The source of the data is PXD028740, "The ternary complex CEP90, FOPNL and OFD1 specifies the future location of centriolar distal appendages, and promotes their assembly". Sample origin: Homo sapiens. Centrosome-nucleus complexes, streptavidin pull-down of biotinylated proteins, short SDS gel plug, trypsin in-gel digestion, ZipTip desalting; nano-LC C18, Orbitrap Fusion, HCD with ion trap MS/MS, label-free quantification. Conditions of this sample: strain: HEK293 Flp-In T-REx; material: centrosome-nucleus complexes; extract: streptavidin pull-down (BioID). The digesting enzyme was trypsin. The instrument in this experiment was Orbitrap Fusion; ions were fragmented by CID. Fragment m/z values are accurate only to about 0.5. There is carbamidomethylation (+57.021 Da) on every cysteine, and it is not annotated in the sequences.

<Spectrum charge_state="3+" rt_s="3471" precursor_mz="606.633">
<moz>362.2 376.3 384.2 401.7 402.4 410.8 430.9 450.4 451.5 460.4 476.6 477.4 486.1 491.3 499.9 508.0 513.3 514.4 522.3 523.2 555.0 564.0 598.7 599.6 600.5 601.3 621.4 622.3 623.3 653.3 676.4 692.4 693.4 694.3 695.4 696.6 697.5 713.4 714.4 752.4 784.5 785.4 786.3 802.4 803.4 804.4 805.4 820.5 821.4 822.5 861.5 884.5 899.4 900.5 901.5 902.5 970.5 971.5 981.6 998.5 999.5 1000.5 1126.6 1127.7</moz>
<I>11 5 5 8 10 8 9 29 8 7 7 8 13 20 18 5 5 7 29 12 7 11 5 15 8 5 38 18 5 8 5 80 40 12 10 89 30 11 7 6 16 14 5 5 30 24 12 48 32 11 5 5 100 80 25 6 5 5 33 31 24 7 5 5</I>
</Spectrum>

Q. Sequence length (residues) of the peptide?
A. Residues: 16.

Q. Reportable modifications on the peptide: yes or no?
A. Nope.

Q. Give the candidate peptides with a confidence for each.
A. FVHESLADVQAVCSQK (confident, 99%)

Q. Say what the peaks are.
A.
- 362.2: y3
- 384.2: b3
- 410.8: y7^2+
- 450.4: b8^2+
- 460.4: y8^2+
- 499.9: b9^2+
- 513.3: b4
- 522.3: y4
- 523.2: y4 isotope
- 564.0: b10^2+
- 599.6: b11^2+
- 621.4: y5
- 622.3: y5 isotope
- 653.3: y12^2+
- 692.4: y6
- 693.4: y6 isotope
- 713.4: b6
- 784.5: b7
- 802.4: y7-H2O
- 803.4: y7-NH3
- 820.5: y7
- 821.4: y7 isotope
- 899.4: b8
- 998.5: b9
- 999.5: b9 isotope
- 1126.6: b10
- 1127.7: b10 isotope

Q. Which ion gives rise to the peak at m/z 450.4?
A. The signal at m/z 450.4 corresponds to b8^2+, namely the first 8 residues (FVHESLAD), charge 2+.